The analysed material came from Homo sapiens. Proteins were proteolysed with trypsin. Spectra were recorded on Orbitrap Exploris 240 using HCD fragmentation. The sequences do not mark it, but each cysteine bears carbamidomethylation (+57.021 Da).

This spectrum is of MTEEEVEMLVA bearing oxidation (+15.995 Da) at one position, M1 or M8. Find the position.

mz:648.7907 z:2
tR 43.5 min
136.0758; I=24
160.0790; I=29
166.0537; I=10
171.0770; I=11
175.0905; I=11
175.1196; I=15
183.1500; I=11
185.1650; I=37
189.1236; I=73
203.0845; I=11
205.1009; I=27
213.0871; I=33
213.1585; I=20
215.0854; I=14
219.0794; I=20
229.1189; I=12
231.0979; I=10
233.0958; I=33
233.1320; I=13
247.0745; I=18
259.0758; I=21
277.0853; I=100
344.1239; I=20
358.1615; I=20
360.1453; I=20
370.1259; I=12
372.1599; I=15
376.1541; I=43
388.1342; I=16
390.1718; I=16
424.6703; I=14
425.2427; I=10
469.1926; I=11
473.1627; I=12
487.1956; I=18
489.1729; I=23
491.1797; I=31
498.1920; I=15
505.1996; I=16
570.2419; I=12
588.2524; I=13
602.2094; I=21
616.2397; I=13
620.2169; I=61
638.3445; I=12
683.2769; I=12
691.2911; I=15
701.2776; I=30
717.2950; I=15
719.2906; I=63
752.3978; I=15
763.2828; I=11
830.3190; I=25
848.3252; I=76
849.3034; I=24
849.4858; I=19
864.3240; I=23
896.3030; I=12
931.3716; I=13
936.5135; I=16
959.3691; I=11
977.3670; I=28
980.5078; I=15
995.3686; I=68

On the basis of b5 at 620.2169, b6 at 719.2906 and b7 at 848.3252, the site that fits is M8, not M1. MTEEEVEM(ox)LVA, with M8 as the site.

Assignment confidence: 0.99
Fragment matches:
848.33,b7
189.12,y2
995.37,b8
719.29,b6
620.22,b5
376.15,int(VEM(ox))
233.10,b2
491.18,b4
701.28,b6-H2O
977.37,b8-H2O
205.10,a2
830.32,b7-H2O
602.21,b5-H2O
344.12,b3-H2O
358.16,int(EEV)
388.13,int(EEE)
390.17,int(EM(ox)L)
372.16,int(EM(ox)L-H2O)
691.29,a6
215.09,b2-H2O
931.37,b8-CH4SO
473.16,b4-H2O
370.13,int(EEE-H2O)